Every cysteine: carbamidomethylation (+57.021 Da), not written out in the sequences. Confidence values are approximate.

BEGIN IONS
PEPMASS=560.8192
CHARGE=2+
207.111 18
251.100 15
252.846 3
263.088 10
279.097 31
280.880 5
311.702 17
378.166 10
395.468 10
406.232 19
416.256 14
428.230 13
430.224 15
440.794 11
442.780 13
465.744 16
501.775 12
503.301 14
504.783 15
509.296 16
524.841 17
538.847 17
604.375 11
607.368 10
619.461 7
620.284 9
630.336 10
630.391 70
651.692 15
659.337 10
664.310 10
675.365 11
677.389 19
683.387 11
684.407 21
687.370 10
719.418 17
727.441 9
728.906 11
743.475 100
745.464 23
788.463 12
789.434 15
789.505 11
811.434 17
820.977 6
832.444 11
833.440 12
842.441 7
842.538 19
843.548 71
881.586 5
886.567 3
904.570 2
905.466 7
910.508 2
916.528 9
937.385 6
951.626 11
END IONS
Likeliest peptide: DYVLK[hydroxyisobutyryl]QIR (90%)
Theoretical neutral mass: 1119.6288 Da
Precursor error: -4.4 ppm
Cleavages seen: 6 of 7
Measured neutral mass: 1119.624 Da
What each peak is: 251.100 = a2; 279.097 = b2; 378.166 = b3; 416.256 = y3; 503.301 = y7(2+); 630.391 = y4; 687.370 = b5-18; 743.475 = y5; 833.440 = b6; 842.538 = y6

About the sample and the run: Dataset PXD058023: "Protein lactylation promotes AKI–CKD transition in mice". This sample is of Mus musculus origin. Conditions of this sample: material: kidney. The protease used was trypsin. Note that the instrument was timsTOF Pro. The peak lists were processed by MaxQuant, which moves fragments of known charge to their 1+ m/z.